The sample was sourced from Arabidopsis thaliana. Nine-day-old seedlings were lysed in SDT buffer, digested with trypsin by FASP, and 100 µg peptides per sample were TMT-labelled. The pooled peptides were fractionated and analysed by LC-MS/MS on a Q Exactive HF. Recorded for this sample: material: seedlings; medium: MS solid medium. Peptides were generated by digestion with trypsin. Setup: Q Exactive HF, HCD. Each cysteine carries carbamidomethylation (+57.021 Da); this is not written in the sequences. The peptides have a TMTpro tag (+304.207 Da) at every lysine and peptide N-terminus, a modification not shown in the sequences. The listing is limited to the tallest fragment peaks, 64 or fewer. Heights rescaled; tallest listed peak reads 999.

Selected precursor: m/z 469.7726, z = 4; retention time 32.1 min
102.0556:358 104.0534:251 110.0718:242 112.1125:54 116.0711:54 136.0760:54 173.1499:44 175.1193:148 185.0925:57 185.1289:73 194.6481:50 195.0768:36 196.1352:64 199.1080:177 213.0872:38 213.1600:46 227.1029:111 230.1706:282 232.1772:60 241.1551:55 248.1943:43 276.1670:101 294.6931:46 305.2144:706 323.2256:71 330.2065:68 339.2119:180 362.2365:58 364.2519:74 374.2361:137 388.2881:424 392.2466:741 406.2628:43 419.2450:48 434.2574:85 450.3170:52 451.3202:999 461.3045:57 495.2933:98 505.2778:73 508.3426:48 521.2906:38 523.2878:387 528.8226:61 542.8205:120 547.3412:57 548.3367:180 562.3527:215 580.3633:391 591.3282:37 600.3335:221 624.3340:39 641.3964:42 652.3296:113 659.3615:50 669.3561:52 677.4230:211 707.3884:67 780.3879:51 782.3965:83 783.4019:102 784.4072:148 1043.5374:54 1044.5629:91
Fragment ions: 451.3202: y1 +K, 580.3633: y2 +E, 677.4230: y3 +P, 339.2119: y3++, 392.2466: b1 +S, 523.2878: b2 +M, 652.3296: b3 +E, 542.8205: b4++ +K, 600.3335: b5++ +D, 562.3527: y2-H2O, 330.2065: y3-H2O++, 505.2778: b2-H2O, 591.3282: b5-H2O++, 364.2519: a1, 495.2933: a2, 624.3340: a3, 185.0925: int DP-CO, 199.1080: int PE-CO, 213.0872: int DP, 227.1029: int PE, 548.3367: int KD, 102.0556: imm(E), 104.0534: imm(M), 305.2144: whole tag
Candidates, best first:
1) SMEKDPEK	very high
PTMs: only the fixed ones | Theoretical neutral mass: 1875.0593 Da | Error: +1.0 ppm | Share of listed intensity explained: 63% | Organism: Arabidopsis thaliana | Observed mass: 1875.061 Da